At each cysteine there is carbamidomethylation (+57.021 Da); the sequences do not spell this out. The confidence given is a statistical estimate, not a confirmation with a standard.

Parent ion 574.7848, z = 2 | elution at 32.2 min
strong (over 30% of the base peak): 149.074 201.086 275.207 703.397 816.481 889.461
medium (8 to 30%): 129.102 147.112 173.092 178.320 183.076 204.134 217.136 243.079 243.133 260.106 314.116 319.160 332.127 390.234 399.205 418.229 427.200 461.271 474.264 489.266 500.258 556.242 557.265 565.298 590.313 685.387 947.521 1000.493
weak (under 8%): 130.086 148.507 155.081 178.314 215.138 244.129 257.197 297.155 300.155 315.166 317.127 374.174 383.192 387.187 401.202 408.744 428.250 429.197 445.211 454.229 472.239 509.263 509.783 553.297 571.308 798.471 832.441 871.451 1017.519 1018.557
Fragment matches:
147.112	y1
204.134	y2
319.160	y3
418.229	y4
489.266	y5
590.313	y6
703.397	y7
832.441	y8
889.461	y9
1017.519	y10
509.263	y10^2
260.106	b2
317.127	b3
129.102	y1-H2O
130.086	y1-NH3
401.202	y4-NH3
472.239	y5-NH3
685.387	y7-H2O
871.451	y9-H2O
1000.493	y10-NH3
500.258	y10-H2O^2
243.079	b2-NH3
155.081	internal-TA-H2O
173.092	internal-TA
215.138	internal-LT
243.133	internal-EL
300.155	internal-GEL
387.187	internal-TAVD
ID: MQGELTAVDGK 99%
Molecular formula: C47H81N13O18S | Precursor error: +0.6 ppm | Bond coverage: 10 of 10 | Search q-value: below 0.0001
Probably mixed in: EAMLEIADKK (2+, m/z 574.31): b2 201.086, y2 275.207, b3 332.127, y3 390.234, b4 445.211, y4 461.271, y7 816.481, y8 947.521, y9 1018.557

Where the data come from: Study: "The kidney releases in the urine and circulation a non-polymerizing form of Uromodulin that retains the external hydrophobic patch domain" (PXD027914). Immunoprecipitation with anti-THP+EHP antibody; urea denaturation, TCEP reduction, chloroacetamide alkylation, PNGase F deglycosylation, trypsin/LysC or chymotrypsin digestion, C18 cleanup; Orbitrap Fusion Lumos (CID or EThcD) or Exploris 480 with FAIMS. Conditions of this sample: organism: Homo sapiens; method: Orbitrap Fusion Lumos, trypsin digest, EThcD. enzyme=trypsin. Fragmentation method: HCD.